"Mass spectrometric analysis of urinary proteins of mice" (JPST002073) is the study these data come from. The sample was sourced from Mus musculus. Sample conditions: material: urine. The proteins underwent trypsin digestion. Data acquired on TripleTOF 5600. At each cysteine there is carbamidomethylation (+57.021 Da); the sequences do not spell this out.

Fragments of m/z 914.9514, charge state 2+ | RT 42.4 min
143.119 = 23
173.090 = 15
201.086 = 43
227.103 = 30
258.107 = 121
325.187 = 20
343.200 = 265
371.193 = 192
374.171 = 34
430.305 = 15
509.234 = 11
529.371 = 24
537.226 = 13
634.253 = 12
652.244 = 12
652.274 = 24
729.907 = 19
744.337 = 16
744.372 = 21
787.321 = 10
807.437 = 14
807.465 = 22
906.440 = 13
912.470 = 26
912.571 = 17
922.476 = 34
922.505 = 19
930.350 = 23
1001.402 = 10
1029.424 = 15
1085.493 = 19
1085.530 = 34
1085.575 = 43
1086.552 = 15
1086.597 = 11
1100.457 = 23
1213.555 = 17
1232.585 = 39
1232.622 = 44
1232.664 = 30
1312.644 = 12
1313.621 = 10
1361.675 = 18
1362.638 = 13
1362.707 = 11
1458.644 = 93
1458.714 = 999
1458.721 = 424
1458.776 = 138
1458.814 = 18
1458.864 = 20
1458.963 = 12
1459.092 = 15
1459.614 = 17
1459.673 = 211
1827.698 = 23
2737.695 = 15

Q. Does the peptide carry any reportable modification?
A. No, there is none to report.

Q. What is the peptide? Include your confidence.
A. AEGIPEFYDYDVALVK (0.99)

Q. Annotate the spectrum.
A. a2 173.090; b2 201.086; internal-PE 227.103; b3 258.107; a4 343.200; b4 371.193; internal-PEF 374.171; y4 430.305; y5 529.371; y7 807.465; precursor-17(2+) 906.440; y8 922.476; y9 1085.530; y10 1232.622; y11 1361.675; y12 1458.714

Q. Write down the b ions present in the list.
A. b2, b3 and b4.

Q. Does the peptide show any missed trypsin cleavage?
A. None were missed.